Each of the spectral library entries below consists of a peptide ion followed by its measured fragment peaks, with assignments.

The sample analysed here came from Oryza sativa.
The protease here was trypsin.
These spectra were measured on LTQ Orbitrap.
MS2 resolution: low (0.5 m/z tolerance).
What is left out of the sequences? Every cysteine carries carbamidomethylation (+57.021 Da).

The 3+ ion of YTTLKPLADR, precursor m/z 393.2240
mz[129.2]=1  mz[136.0]=6
mz[149.0]=2  mz[175.2]=2
mz[192.1]=6  mz[237.2]=12(a2)
mz[247.1]=2(b2-H2O)  mz[265.2]=10(b2)
mz[279.3]=1  mz[280.0]=1
mz[286.3]=5(y5++)  mz[290.0]=1
mz[292.4]=3  mz[299.2]=1
mz[307.7]=2  mz[337.4]=1
mz[350.3]=5(y6++)  mz[359.4]=1
mz[360.4]=3  mz[361.3]=2
mz[366.7]=1  mz[372.6]=3
mz[375.7]=3  mz[378.6]=2
mz[381.4]=100  mz[382.9]=1
mz[383.9]=1  mz[384.9]=2
mz[430.1]=1  mz[448.4]=4
mz[451.5]=2  mz[457.4]=69(y8++)
mz[458.7]=2  mz[459.8]=1
mz[462.2]=1  mz[465.8]=3
mz[490.0]=4  mz[498.9]=1
mz[503.9]=2  mz[504.8]=2
mz[507.9]=17(y9++)  mz[509.9]=2
mz[512.8]=16  mz[558.6]=2
mz[571.3]=7(y5)  mz[589.4]=1
Reliability: confident